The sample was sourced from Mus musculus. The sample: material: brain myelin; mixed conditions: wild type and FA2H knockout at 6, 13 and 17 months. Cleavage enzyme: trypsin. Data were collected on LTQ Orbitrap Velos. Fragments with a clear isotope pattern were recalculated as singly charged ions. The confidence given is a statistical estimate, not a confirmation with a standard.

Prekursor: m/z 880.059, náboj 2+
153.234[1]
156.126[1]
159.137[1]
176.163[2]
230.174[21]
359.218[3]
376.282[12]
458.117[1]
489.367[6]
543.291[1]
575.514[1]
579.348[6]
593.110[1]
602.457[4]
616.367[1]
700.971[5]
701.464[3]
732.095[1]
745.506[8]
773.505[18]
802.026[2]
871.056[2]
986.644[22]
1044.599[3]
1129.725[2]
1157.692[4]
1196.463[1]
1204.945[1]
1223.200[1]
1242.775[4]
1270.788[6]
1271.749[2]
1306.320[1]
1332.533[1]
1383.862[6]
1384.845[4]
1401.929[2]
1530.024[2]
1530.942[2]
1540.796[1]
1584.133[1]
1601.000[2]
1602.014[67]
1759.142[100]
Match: [+229.1629]-EGK[+229.1629]PC[+71.0371]IIIK[+229.1629]
Match confidence: secure
Mods: a TMT 6/10/11-plex tag on the N-terminus, a TMT 6/10/11-plex tag on K3, propionamide on C5 and a TMT 6/10/11-plex tag on K9
Intensity explained: 68%
Bonds covered: 6 of 8
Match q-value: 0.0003
Protein: Sodium/potassium-transporting ATPase subunit beta-1 (Atp1b1, P14094)
Position in protein: 171-179
Precursor neutral mass: 1758.103 Da
Residues whose order the peaks leave open: G2-K3, P4-C5
Annotation: 376.282 -> y1; 489.367 -> y2; 602.457 -> y3; 986.644 -> y6; 700.971 -> y8++; 359.218 -> b1; 773.505 -> b3; 1044.599 -> b5; 1157.692 -> b6; 579.348 -> b6++; 1270.788 -> b7; 1383.862 -> b8; 745.506 -> a3; 1242.775 -> a7; 871.056 -> precursor-H2O++; 1759.142 -> precursor; 230.174 -> cleaved tag